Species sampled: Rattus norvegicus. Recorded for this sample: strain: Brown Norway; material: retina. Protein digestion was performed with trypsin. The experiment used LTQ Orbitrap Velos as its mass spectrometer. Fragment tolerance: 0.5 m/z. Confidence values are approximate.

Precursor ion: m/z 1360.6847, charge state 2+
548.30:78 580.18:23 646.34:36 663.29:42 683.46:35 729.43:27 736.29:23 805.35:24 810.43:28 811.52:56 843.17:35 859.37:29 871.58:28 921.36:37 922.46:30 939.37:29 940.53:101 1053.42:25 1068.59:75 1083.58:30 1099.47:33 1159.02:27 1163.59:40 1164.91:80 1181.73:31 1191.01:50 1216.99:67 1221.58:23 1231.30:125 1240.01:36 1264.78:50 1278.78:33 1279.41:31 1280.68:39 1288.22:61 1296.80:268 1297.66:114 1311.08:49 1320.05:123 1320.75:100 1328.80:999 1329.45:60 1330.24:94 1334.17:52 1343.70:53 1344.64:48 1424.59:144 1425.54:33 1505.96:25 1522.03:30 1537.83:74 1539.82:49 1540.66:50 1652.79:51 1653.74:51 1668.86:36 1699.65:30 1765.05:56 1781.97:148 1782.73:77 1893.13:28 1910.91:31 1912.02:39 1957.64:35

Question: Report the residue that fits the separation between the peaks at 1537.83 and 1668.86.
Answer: Measured gap 131.03 versus residue mass 131.04: a match to methionine (M).

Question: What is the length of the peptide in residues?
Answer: A total of 23 residues.

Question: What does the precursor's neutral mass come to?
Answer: With 1.00728 as the proton mass, (m/z − 1.00728) × 2 = 2719.355 Da.

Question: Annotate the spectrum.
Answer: y5 (548.30), y6 (663.29), y7 (810.43), y8 (939.37), y12 (1424.59), y13 (1539.82), y14 (1652.79), b6 (683.46), b7 (811.52), b8 (940.53), b9 (1068.59), b10 (1181.73), b13 (1537.83), b14 (1668.86), b15 (1781.97), b16 (1910.91), y6-NH3 (646.34), y8-H2O (921.36), y21-H2O++ (1231.30), b15-NH3 (1765.05), b16-H2O (1893.13), b11 or y22++ (1296.80), y12 M+1 (1425.54), y13 M+1 (1540.66), y14 M+1 (1653.74), b16 M+1 (1912.02)

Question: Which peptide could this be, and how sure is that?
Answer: KLNVVEQEKIDQLMIEM[Oxidation]DGTENK
Probability: 0.99